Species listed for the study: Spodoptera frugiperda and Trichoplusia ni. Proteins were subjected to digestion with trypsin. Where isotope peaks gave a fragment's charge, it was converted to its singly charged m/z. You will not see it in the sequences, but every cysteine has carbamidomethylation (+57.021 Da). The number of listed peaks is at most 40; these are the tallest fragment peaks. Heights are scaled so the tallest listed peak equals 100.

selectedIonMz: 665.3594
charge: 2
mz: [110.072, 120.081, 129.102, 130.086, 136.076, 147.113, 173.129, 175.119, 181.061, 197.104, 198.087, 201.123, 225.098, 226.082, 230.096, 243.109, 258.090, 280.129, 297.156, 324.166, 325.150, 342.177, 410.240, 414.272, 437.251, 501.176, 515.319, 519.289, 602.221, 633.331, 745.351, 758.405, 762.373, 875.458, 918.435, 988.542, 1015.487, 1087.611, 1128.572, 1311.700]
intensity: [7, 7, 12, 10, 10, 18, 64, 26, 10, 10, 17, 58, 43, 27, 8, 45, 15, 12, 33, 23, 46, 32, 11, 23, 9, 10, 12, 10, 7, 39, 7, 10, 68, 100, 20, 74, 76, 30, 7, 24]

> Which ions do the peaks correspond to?
175.119 [y1 +R]; 519.289 [y5]; 633.331 [y6 +N]; 762.373 [y7 +E]; 875.458 [y8 +L]; 988.542 [y9 +L]; 1087.611 [y10 +V]; 243.109 [b2 +QN]; 342.177 [b3 +V]; 745.351 [y7-NH3]; 225.098 [b2-H2O]; 226.082 [b2-NH3]; 324.166 [b3-H2O]; 325.150 [b3-NH3]; 437.251 [b4-H2O]

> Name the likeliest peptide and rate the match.
#1 QNVLLENSSGIR	99%